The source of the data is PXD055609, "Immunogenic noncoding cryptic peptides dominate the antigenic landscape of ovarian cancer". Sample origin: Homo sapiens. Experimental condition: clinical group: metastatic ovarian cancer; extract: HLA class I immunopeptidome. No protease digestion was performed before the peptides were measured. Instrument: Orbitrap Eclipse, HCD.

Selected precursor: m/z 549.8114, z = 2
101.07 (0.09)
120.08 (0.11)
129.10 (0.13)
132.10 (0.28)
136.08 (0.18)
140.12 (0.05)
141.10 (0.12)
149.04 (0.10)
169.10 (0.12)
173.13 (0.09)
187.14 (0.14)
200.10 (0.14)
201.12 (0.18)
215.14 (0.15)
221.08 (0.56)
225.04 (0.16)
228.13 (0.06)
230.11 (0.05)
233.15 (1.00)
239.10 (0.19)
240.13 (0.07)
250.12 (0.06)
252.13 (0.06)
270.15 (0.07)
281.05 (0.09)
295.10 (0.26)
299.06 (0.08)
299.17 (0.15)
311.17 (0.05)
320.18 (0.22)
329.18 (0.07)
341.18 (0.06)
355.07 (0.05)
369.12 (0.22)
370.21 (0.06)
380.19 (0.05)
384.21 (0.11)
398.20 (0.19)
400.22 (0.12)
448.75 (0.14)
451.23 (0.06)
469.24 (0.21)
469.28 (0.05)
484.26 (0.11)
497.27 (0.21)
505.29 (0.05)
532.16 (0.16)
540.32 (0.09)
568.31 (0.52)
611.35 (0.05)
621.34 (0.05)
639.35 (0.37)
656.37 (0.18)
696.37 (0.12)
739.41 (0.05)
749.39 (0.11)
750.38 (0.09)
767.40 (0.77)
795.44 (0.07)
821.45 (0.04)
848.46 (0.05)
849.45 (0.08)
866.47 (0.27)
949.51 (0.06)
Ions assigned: 132.10 -> y1, 233.15 -> y2, 169.10 -> b2, 240.13 -> b3, 341.18 -> b4, 469.24 -> b5, 568.31 -> b6, 639.35 -> b7, 767.40 -> b8, 866.47 -> b9, 215.14 -> y2-H2O, 451.23 -> b5-H2O, 621.34 -> b7-H2O, 749.39 -> b8-H2O, 750.38 -> b8-NH3, 848.46 -> b9-H2O, 849.45 -> b9-NH3, 949.51 -> b10-H2O, 141.10 -> a2, 540.32 -> a6, 611.35 -> a7, 739.41 -> a8, 173.13 -> internal VT-CO, 200.10 -> internal AQ, 201.12 -> internal VT, 228.13 -> internal QV, 230.11 -> internal TQ, 252.13 -> internal PAT-H2O, 270.15 -> internal PAT, 299.17 -> internal QVA, 311.17 -> internal TQV-H2O, 329.18 -> internal TQV, 398.20 -> internal PATQ, 400.22 -> internal ATQV, 497.27 -> internal PATQV, 101.07 -> immonium Q
Best match: APATQVAQVTL
Probability: 0.95
Modified residues: none | Molecular formula: C48H83N13O16 | Error: +0.2 ppm | Bond coverage: 9 of 10 | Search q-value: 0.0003 | Neutral mass: 1097.608 Da